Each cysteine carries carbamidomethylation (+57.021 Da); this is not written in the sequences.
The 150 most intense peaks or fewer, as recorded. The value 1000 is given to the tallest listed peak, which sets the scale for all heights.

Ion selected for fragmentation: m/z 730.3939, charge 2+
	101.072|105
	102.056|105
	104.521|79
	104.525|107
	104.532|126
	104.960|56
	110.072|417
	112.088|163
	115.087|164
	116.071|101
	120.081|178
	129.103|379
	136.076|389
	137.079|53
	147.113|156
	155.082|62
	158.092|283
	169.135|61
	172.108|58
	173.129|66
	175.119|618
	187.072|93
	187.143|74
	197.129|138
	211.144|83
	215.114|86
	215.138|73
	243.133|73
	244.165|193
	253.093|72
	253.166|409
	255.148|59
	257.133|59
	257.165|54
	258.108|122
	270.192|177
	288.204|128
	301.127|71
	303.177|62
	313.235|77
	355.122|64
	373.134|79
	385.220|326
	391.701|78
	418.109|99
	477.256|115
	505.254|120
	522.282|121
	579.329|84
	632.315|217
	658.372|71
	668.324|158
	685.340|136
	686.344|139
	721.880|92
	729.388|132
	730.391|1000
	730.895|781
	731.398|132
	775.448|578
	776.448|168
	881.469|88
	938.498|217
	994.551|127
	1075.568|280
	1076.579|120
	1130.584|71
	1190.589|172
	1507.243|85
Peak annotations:
| m/z | ion |
|---|---|
| 175.119 | y1 +R |
| 303.177 | y3 +AG |
| 579.329 | y5 +LY |
| 775.448 | y7 +PV |
| 938.498 | y8 +Y |
| 1075.568 | y9 +H |
| 1190.589 | y10 +D |
| 270.192 | b2 +LR |
| 385.220 | b3 +D |
| 522.282 | b4 +H |
| 685.340 | b5 +Y |
| 391.701 | b6^2+ +P |
| 881.469 | b7 +V |
| 994.551 | b8 +L |
| 158.092 | y1-NH3 |
| 215.114 | y2-NH3 |
| 253.166 | b2-NH3 |
| 505.254 | b4-NH3 |
| 668.324 | b5-NH3 |
| 721.880 | p-NH3^2+ |
| 730.391 | p^2+ |
| 169.135 | internal-PV-CO |
| 197.129 | internal-PV |
| 253.093 | internal-DH |
| 301.127 | internal-HY |
| 110.072 | imm(H) |
| 112.088 | imm(R-NH3) |
| 136.076 | imm(Y) |
| 137.079 | imm(Y) isotope |
| 730.895 | p^2+ isotope |
| 731.398 | p^2+ 2nd isotope |
| 776.448 | y7 isotope |
| 1076.579 | y9 isotope |
Match: LRDHYPVLYAGR
P(correct): 0.99
Monoisotopic mass: 1458.7732 Da; Precursor error: +0.0 ppm; Cleavages seen: 9 of 11; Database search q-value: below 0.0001; Protein match: Glycine dehydrogenase (decarboxylating) (gcvP, Q7WP29); Protein positions: 790-801; Species: Bordetella bronchiseptica; Observed mass: 1458.773 Da; Residues whose order the peaks leave open: L1-R2, A10-G11

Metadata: Sample origin: Bordetella bronchiseptica. Proteins were digested with trypsin. Acquired on Q Exactive.